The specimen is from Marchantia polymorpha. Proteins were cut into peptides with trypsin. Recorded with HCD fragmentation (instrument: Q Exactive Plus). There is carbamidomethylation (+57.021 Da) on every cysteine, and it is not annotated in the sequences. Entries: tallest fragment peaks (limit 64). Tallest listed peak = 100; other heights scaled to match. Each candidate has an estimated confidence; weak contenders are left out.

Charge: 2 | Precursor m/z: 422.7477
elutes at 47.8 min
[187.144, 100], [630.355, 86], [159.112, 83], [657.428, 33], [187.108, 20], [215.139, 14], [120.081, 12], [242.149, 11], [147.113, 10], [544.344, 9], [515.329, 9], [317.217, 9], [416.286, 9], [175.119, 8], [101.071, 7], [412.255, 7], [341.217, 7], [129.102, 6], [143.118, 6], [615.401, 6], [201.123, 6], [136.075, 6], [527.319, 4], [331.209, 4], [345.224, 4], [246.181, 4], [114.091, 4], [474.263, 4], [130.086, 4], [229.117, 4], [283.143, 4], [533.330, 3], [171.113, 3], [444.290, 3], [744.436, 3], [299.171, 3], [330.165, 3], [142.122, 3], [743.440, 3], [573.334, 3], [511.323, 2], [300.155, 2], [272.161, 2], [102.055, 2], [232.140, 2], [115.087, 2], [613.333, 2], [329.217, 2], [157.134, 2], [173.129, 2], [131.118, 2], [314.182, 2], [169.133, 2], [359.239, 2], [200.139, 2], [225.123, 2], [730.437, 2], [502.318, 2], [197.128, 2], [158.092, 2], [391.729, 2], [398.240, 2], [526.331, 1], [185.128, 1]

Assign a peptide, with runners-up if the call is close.
TLDAIVGR
Confidence in the match: secure

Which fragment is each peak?
- int(AI-CO), 157.13
- y1-NH3, 158.09
- y1, 175.12
- int(AI), 185.13
- a2, 187.14
- b2-H2O, 197.13
- int(LD-CO), 201.12
- b2, 215.14
- int(LD), 229.12
- y2, 232.14
- int(LDA), 300.16
- y3-NH3, 314.18
- b3, 330.17
- y3, 331.21
- int(AIVG), 341.22
- y4, 444.29
- y5, 515.33
- y6-NH3, 613.33
- y6, 630.36
- y7, 743.44
Another precursor seems to contribute: SVLQVAVK (2+, m/z 422.27): y1 147.11, b2 187.11, y2 246.18, y3 317.22, y4 416.29, b5 527.32, y5 544.34, y6 657.43